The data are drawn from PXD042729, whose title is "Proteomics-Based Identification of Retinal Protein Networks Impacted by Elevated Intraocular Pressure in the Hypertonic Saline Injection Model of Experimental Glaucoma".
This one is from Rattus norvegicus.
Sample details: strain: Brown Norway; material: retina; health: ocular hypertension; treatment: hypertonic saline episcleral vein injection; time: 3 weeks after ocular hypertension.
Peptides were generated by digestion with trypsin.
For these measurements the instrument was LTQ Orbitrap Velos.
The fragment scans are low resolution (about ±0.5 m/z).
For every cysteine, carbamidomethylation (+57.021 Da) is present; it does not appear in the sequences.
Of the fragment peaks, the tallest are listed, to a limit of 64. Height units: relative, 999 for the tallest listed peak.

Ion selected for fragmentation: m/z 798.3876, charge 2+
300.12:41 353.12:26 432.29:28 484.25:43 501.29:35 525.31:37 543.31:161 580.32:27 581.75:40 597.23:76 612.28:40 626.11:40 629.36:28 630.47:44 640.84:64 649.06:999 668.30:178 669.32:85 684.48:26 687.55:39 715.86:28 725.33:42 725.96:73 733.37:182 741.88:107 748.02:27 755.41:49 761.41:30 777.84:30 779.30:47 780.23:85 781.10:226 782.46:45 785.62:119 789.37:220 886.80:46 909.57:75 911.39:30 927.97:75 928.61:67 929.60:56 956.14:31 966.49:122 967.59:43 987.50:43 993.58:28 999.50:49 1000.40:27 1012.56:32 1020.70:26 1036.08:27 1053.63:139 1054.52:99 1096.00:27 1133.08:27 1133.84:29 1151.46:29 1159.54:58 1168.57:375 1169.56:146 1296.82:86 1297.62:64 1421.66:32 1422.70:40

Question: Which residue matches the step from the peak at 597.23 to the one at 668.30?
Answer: The gap is 71.07, which matches alanine (A), residue mass 71.04.

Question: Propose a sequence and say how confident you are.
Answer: LWKDSGIQACFDR
Certainty: 0.99

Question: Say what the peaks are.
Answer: 300.12 is b2 | 525.31 is b4-H2O | 543.31 is b4 | 597.23 is y4 | 612.28 is b5-H2O | 630.47 is b5 | 649.06 is y11++ | 668.30 is y5 | 687.55 is b6 | 741.88 is y12++ | 779.30 is y6-NH3 | 782.46 is b7-H2O | 789.37 is precursor-H2O++ | 909.57 is y7 | 911.39 is b8-NH3 | 928.61 is b8 | 966.49 is y8 | 967.59 is y8 13C | 999.50 is b9 | 1000.40 is b9 13C | 1053.63 is y9 | 1054.52 is y9 13C | 1151.46 is y10-NH3 | 1159.54 is b10 | 1168.57 is y10 | 1169.56 is y10 13C | 1296.82 is y11 | 1421.66 is b12

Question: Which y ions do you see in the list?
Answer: y4, y5, y7, y8, y9, y10, y11 and y12.

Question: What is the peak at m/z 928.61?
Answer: m/z 928.61 is identified as b8, representing the first 8 residues (LWKDSGIQ), charge 1+.

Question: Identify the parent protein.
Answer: RCG26094, isoform CRA_b (rCG_26094, A6I2Z8), residues 126 to 138 (shared; other genes: 1).